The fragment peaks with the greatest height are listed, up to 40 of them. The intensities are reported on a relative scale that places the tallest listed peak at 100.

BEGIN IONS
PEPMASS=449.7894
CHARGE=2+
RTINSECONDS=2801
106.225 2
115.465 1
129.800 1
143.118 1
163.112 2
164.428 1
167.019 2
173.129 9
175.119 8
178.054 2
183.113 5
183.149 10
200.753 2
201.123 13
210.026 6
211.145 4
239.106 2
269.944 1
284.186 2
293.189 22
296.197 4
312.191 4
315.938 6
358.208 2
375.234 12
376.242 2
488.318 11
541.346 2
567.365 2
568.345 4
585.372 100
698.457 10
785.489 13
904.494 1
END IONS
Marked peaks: 173.129 (a2) | 175.119 (y1) | 183.113 (b2-H2O) | 183.149 (internal IP-CO) | 201.123 (b2) | 211.145 (internal IP) | 284.186 (y5-H2O++) | 293.189 (y5++) | 296.197 (b3-H2O) | 312.191 (internal PIT) | 358.208 (y3-NH3) | 375.234 (y3) | 488.318 (y4) | 567.365 (y5-H2O) | 568.345 (y5-NH3) | 585.372 (y5) | 698.457 (y6) | 785.489 (y7)
Sequence: LSIPITVR (0.99)
Elemental formula: C41H75N11O11
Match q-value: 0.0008

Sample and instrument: Digestion protease: trypsin. Note that the data were acquired on Q Exactive with HCD fragmentation.